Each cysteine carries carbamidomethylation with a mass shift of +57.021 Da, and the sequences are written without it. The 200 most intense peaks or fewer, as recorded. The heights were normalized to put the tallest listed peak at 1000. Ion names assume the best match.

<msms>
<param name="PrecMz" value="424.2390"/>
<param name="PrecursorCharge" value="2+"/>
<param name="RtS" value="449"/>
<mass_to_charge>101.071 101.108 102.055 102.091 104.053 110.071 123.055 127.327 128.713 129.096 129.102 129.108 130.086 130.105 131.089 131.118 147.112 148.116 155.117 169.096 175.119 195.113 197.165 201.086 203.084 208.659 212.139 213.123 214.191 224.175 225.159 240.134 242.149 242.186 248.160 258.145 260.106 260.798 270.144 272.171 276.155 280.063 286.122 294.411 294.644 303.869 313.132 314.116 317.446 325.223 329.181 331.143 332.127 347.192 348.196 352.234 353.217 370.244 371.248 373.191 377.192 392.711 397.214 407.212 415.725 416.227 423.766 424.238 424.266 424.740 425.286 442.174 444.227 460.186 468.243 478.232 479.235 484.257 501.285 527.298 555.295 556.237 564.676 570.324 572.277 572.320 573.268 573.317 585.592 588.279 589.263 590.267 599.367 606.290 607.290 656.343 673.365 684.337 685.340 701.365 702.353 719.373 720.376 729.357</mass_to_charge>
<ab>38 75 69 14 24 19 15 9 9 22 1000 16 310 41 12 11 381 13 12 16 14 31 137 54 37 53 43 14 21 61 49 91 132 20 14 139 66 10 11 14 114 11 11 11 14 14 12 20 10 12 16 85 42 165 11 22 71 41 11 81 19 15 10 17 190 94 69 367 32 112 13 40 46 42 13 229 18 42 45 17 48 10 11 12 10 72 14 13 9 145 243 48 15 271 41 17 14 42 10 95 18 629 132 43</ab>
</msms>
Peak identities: y1 +K (147.112), y2 +E (276.155), y3 +A (347.192), y4 +M (478.232), y5 +Q (606.290), y6 +L (719.373), b2 +KL (242.186), b3 +Q (370.244), b4 +M (501.285), b5 +A (572.320), b6 +E (701.365), y1-H2O (129.102), y1-NH3 (130.086), y2-H2O (258.145), y3-H2O (329.181), y5-H2O (588.279), y5-NH3 (589.263), y5-H2O(2+) (294.644), y6-NH3 (702.353), b2-H2O (224.175), b2-NH3 (225.159), b3-H2O (352.234), b3-NH3 (353.217), b4-NH3 (484.257), b5-NH3 (555.295), b6-NH3 (684.337), a1 (101.108), a2 (214.191), a6 (673.365), precursor-NH3(2+) (415.725), precursor(2+) (424.238), internal AE (201.086), internal MA (203.084), internal LQ (242.149), internal QM (260.106), internal MAE-H2O (314.116), internal QMA (331.143), internal MAE (332.127), internal LQM (373.191), internal LQMA (444.227), internal QMAE (460.186), imm(Q) (101.071), imm(E) (102.055), imm(M) (104.053), y1-H2O iso1 (130.105), y1-NH3 iso1 (131.089), y1 iso1 (148.116), y3 iso1 (348.196), b3 iso1 (371.248), precursor-NH3(2+) iso1 (416.227), precursor(2+) iso1 (424.740), y4 iso1 (479.235), y5-NH3 iso1 (590.267), y5 iso1 (607.290), b6-NH3 iso1 (685.340), y6 iso1 (720.376)
Best hit: KLQMAEK, probability 0.99
PTMs: none
Formula: C36H66N10O11S
Intensity explained: 86%
Bonds covered: 6 of 6
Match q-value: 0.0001
Measured neutral mass: 846.463 Da
Order not shown by the fragments: none

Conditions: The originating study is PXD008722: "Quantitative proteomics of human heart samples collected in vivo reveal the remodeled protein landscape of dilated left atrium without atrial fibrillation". Sampled organism(s): Homo sapiens. Experimental condition: material: right atrium biopsy; clinical group: mitral valve regurgitation; fraction: 4. The proteins had been digested by trypsin. Spectra were recorded on Q Exactive using HCD fragmentation.